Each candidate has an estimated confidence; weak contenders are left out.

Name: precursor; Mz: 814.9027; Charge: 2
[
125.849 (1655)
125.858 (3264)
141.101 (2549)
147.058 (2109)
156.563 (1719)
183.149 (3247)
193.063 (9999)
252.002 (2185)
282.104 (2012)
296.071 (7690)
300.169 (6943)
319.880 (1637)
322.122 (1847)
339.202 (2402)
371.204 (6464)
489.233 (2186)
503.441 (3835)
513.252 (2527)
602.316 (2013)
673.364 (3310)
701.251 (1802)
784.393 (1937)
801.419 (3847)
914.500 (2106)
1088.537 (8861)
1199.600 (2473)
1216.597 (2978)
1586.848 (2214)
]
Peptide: DSPIQCIQAIAENRA (moderate, 80%) / DSPIQCIAQIAENRA (very weak, 10%) / something else (very weak, 10%)
These differ by one swap of neighbours.
Neutral mass: 1627.791 Da
Peak assignments for the first candidate: 282.104: b3-H2O, 339.202: internal PIQ, 489.233: y4, 673.364: y6, 1088.537: y10, 1199.600: y11-NH3, 1216.597: y11

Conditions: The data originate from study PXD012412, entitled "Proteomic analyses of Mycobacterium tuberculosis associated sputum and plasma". Organisms in this study: Mycobacterium tuberculosis and Homo sapiens. Conditions of this sample: extract: FASP tryptic digest. enzyme=trypsin. Instrument and fragmentation method: Q Exactive, HCD.